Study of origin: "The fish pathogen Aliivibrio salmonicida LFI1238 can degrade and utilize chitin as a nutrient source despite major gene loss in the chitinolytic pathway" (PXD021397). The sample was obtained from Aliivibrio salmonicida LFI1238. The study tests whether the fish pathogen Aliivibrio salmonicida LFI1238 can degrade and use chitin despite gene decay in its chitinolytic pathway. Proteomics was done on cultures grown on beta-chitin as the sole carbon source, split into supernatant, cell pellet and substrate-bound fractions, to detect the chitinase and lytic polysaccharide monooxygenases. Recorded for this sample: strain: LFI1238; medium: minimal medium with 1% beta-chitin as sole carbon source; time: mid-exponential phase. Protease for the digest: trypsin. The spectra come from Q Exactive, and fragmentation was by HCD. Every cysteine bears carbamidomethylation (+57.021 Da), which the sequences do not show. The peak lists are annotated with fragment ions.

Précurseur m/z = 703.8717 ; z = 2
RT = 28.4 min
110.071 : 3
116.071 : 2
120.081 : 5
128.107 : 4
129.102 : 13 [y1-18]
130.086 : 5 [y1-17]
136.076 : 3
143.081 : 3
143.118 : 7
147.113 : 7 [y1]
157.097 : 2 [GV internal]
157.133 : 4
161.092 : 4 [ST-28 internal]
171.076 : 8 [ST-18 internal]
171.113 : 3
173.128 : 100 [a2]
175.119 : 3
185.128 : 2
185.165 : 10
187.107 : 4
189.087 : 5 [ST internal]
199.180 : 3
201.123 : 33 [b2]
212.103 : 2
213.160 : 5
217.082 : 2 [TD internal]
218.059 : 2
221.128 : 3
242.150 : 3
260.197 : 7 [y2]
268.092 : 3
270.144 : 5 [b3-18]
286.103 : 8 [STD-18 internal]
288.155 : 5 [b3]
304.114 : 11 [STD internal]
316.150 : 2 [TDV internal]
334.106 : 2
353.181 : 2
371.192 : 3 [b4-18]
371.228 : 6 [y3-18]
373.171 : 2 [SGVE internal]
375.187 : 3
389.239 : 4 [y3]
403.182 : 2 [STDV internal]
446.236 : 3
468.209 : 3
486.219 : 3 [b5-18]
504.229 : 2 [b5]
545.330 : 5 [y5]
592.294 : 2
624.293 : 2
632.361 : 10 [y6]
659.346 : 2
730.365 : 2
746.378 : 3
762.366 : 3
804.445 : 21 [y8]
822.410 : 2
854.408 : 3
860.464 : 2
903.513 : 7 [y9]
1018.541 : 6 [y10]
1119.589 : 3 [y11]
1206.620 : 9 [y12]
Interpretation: SISTDVTASGVELK (confident, 99%)
Calculated monoisotopic mass: 1405.7300 Da
Error: -0.8 ppm
Intensity explained: 74%
Stretches of unproven order: S1-I2, T7-A8, G10-V11